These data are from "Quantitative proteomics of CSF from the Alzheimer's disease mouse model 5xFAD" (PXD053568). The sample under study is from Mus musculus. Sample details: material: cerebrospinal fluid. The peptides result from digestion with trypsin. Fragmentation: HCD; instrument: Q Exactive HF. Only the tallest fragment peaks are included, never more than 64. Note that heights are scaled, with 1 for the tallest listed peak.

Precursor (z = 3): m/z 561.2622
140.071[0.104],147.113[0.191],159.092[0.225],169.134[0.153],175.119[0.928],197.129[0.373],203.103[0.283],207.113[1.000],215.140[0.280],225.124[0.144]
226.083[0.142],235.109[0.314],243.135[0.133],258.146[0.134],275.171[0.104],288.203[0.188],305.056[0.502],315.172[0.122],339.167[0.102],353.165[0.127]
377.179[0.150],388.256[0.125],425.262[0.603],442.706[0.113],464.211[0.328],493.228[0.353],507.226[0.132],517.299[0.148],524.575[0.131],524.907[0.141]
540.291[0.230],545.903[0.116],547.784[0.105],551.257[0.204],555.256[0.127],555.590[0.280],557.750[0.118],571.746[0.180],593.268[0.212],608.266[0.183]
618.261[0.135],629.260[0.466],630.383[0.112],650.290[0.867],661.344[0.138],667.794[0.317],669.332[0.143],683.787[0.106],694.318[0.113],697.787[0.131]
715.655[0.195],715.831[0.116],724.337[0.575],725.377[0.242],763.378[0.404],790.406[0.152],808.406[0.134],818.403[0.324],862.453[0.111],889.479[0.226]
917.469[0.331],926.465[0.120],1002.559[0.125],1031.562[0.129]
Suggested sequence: SFLVWVNEEDHLR and a calcium ion in place of two protons (+37.947 Da), position not fixed by the fragments (prob. 90%)
Source protein: Creatine kinase M-type (Ckm, P07310); Neutral mass: 1680.765 Da
Labelled peaks: 175.12 y1 | 288.20 y2 | 425.26 y3 | 540.29 y4 | 669.33 y5 | 618.26 y9²⁺ | 667.79 y10²⁺ | 724.34 y11²⁺ | 235.11 b2 | 697.79 b11²⁺ | 207.11 a2 | 555.26 precursor-H2O³⁺ | 555.59 precursor-NH3³⁺ | 159.09 immonium W